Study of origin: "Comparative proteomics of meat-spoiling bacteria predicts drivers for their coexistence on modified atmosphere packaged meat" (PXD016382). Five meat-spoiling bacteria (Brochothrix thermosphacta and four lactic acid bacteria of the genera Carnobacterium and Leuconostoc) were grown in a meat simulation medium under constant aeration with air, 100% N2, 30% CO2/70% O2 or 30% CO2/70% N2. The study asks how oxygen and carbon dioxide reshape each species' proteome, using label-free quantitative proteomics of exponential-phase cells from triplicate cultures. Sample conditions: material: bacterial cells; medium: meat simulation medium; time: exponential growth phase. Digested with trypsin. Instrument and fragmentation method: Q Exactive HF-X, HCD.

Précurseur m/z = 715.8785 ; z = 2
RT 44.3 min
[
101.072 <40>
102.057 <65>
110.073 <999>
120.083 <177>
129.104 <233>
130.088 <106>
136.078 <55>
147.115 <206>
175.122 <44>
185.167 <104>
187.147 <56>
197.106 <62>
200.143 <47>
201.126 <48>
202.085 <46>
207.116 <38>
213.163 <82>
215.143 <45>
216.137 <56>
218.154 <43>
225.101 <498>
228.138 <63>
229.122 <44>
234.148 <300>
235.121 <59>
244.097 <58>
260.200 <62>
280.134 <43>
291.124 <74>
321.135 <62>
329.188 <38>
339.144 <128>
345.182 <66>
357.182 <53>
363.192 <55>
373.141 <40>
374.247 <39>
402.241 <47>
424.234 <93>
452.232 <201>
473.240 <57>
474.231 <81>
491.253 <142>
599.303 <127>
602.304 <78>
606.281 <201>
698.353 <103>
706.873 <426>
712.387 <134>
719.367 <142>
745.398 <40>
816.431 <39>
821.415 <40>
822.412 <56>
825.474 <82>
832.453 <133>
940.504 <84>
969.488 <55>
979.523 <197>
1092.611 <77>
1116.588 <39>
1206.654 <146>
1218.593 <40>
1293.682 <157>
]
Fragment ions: 101.072 Imm-Q, 102.057 Imm-E, 110.073 Imm-H, 120.083 Imm-F, 129.104 y1-H2O, 130.088 y1-NH3, 147.115 y1, 197.106 a2, 200.143 NI-CO internal, 201.126 ID-CO internal, 202.085 SN internal, 216.137 y2-H2O, 225.101 b2, 228.138 NI internal, 229.122 ID internal, 234.148 y2, 244.097 DQ internal, 321.135 b3-H2O, 339.144 b3, 345.182 y3-H2O, 357.182 IDQ internal, 363.192 y3, 373.141 DQE internal, 374.247 IFL internal, 424.234 a4, 452.232 b4, 473.240 y4-H2O, 474.231 y4-NH3, 491.253 y4, 599.303 b5, 606.281 y5, 706.873 precursor-H2O++, 712.387 b6, 719.367 y6, 825.474 b7, 832.453 y7, 940.504 b8, 979.523 y8, 1092.611 y9, 1206.654 y10, 1293.682 y11
Call: HSNIFLIDQESK - secure, 99%
Modifications: none; Molecular formula: C63H99N17O21; Theoretical neutral mass: 1429.7201 Da; Precursor mass error: +15.6 ppm; Matched intensity: 82%; Cleavages seen: 11 of 11; Observed mass: 1429.742 Da; Order not shown by the fragments: none